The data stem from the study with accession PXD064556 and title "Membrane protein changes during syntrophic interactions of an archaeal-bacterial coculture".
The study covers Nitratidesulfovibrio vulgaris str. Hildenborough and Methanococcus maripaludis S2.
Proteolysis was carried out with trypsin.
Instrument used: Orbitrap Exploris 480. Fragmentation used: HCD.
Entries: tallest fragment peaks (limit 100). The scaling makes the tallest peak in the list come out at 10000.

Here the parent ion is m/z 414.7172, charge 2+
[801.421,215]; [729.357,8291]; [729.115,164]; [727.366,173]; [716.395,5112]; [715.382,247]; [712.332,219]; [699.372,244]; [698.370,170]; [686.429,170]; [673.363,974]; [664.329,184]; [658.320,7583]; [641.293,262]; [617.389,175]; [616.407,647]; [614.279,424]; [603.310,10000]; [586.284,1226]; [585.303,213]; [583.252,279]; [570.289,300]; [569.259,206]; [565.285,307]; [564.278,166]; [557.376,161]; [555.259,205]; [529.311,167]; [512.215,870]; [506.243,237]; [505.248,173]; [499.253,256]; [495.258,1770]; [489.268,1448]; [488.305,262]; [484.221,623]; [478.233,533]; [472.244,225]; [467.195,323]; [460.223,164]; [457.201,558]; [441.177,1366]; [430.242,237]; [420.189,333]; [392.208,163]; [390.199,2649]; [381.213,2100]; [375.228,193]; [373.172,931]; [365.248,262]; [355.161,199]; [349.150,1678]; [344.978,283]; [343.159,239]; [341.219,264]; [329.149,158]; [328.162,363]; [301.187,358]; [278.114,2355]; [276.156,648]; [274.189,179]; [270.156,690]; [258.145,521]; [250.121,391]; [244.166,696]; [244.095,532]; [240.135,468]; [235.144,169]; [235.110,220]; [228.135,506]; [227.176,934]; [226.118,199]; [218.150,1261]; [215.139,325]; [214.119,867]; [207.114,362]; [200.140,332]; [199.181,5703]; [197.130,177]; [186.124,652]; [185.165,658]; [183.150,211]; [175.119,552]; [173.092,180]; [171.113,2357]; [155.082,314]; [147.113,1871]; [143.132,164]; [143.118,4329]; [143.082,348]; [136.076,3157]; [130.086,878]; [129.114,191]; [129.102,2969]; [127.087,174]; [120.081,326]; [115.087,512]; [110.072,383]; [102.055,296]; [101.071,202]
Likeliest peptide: VAYNYAK
P(correct): 99%
PTMs: none
Chemical formula: C39H57N9O11
Monoisotopic mass: 827.4178 Da
Error: +2.5 ppm
Explained intensity: 44%
Measured neutral mass: 827.420 Da
Specificity: one end was not made by the enzyme
Residues whose order the peaks leave open: none
What each peak is:
mz,ion
129.102,y1-H2O+
130.086,y1-NH3+
136.076,Imm-Y
143.118,a2+
147.113,y1+
171.113,b2+
200.140,y2-H2O+
218.150,y2+
349.150,int. AYN
381.213,y3+
441.177,int. YNY
478.233,y4-NH3+
495.258,y4+
512.215,int. AYNY
641.293,y5-NH3+
658.320,y5+
712.332,y6-NH3+
729.357,y6+